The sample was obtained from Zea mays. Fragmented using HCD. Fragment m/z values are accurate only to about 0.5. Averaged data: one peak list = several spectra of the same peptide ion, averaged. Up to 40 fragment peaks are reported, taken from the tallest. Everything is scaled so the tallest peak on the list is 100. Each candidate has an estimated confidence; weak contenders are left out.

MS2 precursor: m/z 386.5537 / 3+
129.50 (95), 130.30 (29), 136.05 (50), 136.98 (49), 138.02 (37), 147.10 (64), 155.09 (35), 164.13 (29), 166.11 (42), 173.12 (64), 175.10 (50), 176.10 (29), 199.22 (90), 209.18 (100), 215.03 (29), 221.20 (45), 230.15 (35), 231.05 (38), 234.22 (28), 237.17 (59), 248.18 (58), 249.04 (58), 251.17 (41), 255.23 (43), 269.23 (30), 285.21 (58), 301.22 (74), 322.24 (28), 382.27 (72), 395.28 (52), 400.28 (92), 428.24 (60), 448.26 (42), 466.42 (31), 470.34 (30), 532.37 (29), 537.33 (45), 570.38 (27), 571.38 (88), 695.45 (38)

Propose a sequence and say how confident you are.
LIHVYHFTK
Probability correct: 99%
Lower-ranked matches: n/a

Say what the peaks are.
136.05 is imm(Y), 147.10 is y1, 199.22 is a2, 248.18 is y2, 382.27 is b6 2+, 395.28 is y3, 466.42 is y7 2+, 532.37 is y4, 695.45 is y5

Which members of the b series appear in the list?
b6.

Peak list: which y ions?
y1, y2, y3, y4, y5 and y7.